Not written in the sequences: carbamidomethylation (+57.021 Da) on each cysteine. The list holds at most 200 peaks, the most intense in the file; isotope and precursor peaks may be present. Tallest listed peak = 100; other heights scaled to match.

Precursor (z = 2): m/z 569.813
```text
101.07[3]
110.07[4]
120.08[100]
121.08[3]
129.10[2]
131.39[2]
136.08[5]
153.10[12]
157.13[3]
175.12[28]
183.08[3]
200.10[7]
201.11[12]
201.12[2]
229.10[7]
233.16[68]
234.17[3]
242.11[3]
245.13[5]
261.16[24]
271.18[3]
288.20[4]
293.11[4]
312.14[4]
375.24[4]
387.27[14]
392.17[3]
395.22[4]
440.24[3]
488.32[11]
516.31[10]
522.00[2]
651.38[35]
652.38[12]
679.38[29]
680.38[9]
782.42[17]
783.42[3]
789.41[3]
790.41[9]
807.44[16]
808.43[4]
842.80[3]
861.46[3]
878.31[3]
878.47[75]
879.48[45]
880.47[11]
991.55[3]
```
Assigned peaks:
y1 +R 175.12
y2 +L 288.20
y3 +V 387.27
y4 +E 516.31
y5 +Y 679.38
y6 +Q 807.44
y7 +A 878.47
y8 +L 991.55
b2 +FL 261.16
y2-NH3 271.18
y6-NH3 790.41
y6-H2O++ 395.22
a2 233.16
internal AQ 200.10
internal YE 293.11
immonium Q 101.07
immonium F 120.08
immonium Y 136.08
immonium F M+1 121.08
a2 M+1 234.17
y5 M+1 680.38
y6 M+1 808.43
y7 M+1 879.48
Candidate sequences:
- FLAQYEVLR	0.99
Elemental formula: C54H83N13O14
Monoisotopic mass: 1137.6182 Da
Explained intensity: 73%
Backbone bonds with an ion: 8 of 8
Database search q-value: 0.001
Peptide ends: one end was not made by the enzyme
Residues whose order the peaks leave open: none

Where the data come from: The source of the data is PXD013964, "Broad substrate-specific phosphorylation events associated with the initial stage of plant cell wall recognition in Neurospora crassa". Taxon: Neurospora crassa. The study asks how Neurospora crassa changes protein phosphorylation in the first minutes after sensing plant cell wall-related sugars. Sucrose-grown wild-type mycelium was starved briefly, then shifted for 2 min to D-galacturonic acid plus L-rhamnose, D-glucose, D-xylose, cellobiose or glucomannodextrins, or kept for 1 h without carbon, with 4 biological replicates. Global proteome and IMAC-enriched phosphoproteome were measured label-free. Mycelia lysed, reduced, alkylated, trypsin digested, C18 desalted; 200 µg peptides enriched for phosphopeptides by Fe3+-NTA IMAC; label-free LC-MS/MS on Q Exactive (HF) for global and phospho-proteome. Experimental condition: strain: FGSC 2489; genotype: wild type; medium: Vogel's salts, pre-grown on 2% sucrose; treatment: cellobiose; dose: 0.5%; time: 2 minute. Proteins were digested with trypsin.